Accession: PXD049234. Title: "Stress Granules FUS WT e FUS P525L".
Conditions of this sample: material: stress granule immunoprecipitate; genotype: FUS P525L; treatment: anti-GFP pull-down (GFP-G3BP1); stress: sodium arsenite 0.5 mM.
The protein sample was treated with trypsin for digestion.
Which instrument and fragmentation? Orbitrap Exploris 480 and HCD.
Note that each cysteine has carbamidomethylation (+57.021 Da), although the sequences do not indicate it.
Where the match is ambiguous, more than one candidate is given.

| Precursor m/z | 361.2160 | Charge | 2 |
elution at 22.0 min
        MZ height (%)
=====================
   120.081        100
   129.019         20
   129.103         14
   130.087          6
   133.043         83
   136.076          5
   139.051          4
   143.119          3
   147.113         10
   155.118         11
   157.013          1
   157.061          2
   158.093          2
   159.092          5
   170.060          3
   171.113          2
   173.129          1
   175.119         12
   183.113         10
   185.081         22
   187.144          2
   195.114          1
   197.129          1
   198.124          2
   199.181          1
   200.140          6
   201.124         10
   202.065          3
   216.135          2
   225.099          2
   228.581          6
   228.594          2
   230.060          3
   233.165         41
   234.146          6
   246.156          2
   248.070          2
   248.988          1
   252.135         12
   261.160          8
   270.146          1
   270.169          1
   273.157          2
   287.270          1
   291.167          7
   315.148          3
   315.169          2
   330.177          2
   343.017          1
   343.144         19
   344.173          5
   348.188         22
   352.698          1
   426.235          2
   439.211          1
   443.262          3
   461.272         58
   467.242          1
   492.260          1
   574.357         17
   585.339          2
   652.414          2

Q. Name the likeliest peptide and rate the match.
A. FLLGGSK
Conf.: almost certain

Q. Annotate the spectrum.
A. {"147.113": "y1+", "234.146": "y2+", "291.167": "y3+", "348.188": "y4+", "461.272": "y5+", "574.357": "y6+", "261.160": "b2+", "129.103": "y1-H2O+", "130.087": "y1-NH3+", "216.135": "y2-H2O+", "273.157": "y3-H2O+", "330.177": "y4-H2O+", "443.262": "y5-H2O+", "233.165": "a2+", "143.119": "internal LG-CO", "171.113": "internal LG", "315.169": "internal LGGS", "120.081": "imm(F)"}

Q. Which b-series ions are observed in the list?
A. b2.

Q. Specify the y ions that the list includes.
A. y1, y2, y3, y4, y5 and y6.

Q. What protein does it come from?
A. Granule associated Rac and RHOG effector protein 1 (GARRE1, O15063), residues 17 to 23.

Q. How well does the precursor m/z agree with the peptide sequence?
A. Calc. m/z 361.2158, error +0.6 ppm.